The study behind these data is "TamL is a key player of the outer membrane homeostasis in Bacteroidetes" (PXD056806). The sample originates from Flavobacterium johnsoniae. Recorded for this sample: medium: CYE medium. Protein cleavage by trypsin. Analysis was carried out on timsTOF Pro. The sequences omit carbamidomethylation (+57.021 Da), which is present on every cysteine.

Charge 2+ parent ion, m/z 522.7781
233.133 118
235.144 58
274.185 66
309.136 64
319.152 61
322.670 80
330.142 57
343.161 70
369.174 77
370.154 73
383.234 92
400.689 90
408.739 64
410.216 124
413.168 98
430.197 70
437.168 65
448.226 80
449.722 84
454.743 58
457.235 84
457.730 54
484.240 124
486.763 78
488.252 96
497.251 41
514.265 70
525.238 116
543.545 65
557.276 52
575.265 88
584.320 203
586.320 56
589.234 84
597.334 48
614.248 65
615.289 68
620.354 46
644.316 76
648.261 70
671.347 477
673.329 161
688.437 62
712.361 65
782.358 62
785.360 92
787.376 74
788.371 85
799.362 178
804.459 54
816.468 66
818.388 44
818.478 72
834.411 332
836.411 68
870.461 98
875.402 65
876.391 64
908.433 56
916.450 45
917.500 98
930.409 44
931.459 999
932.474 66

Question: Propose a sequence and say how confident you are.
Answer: {"LPYSSNHVK": "99%"}

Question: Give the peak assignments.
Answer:
- y3, 383.23
- b8^2, 449.72
- y8-18^2, 457.24
- y8-17^2, 457.73
- prec-17^2, 514.27
- y5, 584.32
- b6-18, 644.32
- y6, 671.35
- b7-17, 782.36
- b7, 799.36
- y7, 834.41
- y8, 931.46

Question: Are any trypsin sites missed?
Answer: No missed sites.